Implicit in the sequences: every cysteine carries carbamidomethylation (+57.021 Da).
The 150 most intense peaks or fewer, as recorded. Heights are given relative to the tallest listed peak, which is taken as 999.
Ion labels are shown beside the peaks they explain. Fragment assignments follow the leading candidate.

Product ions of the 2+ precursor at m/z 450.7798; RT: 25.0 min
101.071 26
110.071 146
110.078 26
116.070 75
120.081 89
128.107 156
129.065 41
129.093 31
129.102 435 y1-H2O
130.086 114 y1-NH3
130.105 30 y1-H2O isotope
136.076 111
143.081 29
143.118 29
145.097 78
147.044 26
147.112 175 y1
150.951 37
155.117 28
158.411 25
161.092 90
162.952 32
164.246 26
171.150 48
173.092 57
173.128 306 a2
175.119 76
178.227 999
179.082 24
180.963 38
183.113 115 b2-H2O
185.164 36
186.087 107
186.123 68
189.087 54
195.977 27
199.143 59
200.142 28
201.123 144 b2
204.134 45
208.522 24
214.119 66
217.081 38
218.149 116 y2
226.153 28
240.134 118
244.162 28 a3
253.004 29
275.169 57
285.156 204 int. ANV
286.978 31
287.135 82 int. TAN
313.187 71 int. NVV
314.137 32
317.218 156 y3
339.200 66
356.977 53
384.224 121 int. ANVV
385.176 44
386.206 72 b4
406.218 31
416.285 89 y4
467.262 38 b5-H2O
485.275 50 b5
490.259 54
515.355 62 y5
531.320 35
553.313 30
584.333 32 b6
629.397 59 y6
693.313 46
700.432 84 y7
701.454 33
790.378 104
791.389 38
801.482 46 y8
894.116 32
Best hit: VTANVVVAK
Probability correct: 99%
Also possible: n/a
Modifications: none; Precursor mass error: +1.1 ppm; Explained intensity: 41%; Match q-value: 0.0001; Measured neutral mass: 899.545 Da

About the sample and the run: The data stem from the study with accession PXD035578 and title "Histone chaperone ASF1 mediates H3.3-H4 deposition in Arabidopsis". The specimen is from Arabidopsis thaliana. The sample: strain: Col-0; method: IP-MS, 140 min gradient, Orbitrap. Proteins were proteolysed with trypsin. Acquired with HCD fragmentation.